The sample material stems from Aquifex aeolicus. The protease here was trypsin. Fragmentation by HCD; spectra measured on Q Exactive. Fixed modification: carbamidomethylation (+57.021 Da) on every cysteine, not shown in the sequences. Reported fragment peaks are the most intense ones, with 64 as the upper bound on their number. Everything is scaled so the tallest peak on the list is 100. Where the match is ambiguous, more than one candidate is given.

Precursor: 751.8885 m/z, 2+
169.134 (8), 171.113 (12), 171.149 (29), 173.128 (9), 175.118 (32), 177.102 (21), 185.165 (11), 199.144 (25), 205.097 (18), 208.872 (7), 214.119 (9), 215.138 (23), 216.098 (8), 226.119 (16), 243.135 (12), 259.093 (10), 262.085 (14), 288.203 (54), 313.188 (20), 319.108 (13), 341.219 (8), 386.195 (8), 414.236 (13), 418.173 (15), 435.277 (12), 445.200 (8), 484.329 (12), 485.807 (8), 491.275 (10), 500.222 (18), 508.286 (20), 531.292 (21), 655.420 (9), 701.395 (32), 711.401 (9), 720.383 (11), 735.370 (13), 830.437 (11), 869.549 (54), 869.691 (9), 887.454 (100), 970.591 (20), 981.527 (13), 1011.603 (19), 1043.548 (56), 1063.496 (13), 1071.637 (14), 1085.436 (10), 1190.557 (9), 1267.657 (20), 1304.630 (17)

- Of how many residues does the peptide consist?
  14 residues in total.

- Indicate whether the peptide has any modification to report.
  Yes, it bears oxidation on M4.

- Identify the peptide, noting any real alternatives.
  VVNM(ox)GVGEAVQDIR
Chance of being right: 99%

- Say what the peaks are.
  887.454 is y8 | 1043.548 is y10 | 288.203 is y2 | 175.118 is y1 | 701.395 is y6 | 171.149 is a2 | 199.144 is b2 | 531.292 is y4 | 313.188 is b3 | 500.222 is b5-NH3 | 1304.630 is y12 | 418.173 is int. VNM(ox)G | 262.085 is int. NM(ox) | 319.108 is int. NM(ox)G | 171.113 is int. AV | 830.437 is y7 | 214.119 is int. VN

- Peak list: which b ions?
  b2 and b3.

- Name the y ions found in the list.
  y1, y2, y4, y6, y7, y8, y10 and y12.

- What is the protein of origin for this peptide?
  Large ribosomal subunit protein uL5 (rplE, O67568), residues 43 to 56.

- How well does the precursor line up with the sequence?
  That is an error of +4.4 ppm, since the calculated m/z is 751.8852.